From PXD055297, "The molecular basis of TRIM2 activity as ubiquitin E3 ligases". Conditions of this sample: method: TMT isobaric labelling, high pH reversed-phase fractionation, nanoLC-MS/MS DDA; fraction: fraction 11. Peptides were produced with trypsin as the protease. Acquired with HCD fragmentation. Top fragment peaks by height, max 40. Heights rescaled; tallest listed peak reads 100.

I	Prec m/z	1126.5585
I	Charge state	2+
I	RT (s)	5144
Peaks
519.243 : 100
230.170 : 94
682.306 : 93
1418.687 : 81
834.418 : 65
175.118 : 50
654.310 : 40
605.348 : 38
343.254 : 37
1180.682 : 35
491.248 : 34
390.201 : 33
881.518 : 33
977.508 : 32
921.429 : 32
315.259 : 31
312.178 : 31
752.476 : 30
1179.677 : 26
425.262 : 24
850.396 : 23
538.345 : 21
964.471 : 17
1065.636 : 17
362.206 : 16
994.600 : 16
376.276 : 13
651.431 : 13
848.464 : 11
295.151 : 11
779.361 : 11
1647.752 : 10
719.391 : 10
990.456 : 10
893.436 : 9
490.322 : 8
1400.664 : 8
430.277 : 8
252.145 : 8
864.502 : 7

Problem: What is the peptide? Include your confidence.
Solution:
1. (+229.16)-IFDNDPTQDEMSSLLAAR - 99%

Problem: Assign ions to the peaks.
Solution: [(175.12, "y1"), (230.17, "intact tag"), (315.26, "a1"), (343.25, "b1"), (430.28, "y4"), (490.32, "b2"), (605.35, "b3"), (719.39, "b4"), (834.42, "b5"), (848.46, "y8"), (977.51, "y9"), (1418.69, "y13"), (1647.75, "y15")]

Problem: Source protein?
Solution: Kalirin (Kalrn, A2CG49, Mus musculus), residues 1817 to 1834.

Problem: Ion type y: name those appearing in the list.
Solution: y1, y4, y8, y9, y13 and y15.

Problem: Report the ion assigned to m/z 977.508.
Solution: m/z 977.508, ion y9, the last 9 residues (EMSSLLAAR), charge 1+.

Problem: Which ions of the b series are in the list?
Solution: b1, b2, b3, b4 and b5.